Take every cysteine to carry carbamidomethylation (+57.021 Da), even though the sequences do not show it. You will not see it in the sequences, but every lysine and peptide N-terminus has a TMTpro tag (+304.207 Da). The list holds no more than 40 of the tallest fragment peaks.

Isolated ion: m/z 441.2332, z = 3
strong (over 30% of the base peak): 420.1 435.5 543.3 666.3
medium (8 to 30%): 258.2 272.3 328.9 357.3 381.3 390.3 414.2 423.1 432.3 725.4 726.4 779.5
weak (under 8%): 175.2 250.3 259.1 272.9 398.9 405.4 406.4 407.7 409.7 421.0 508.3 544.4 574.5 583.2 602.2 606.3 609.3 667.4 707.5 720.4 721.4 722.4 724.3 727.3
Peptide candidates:
1) THLGTGM(+15.99)ER | 0.99
PTMs: oxidation on M7; Chemical formula: C48[13C]7H93N15[15N]2O18S; Calculated mass: 1320.6781 Da; Explained intensity: 55%; Bond coverage: 6 of 8; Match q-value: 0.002; Species: Homo sapiens; Measured neutral mass: 1320.678 Da
Interpreted peaks:
435.5	precursor-H2O+++
543.3	b2+
666.3	y6+
328.9	b3++
272.3	b2++
357.3	b4++
381.3	y7-H2O++
779.5	y7+
390.3	y7++
667.4	y6+ isotope
609.3	y5+
574.5	b8++
508.3	y4+
544.4	b2+ isotope
175.2	y1+
406.4	b1+

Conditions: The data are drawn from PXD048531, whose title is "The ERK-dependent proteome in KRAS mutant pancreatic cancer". The sample originates from Homo sapiens. The sample: material: cultured cells; health: pancreatic ductal adenocarcinoma (KRAS mutant); extract: total peptides (global proteome); multiplexed conditions: SCH772984 1 uM vs vehicle (DMSO), 1 h and 24 h; fraction: 16. The protease used was trypsin. Spectra were acquired by CID fragmentation; the instrument was Orbitrap Fusion Lumos. Low-resolution MS/MS; allow 0.5 m/z on fragment masses.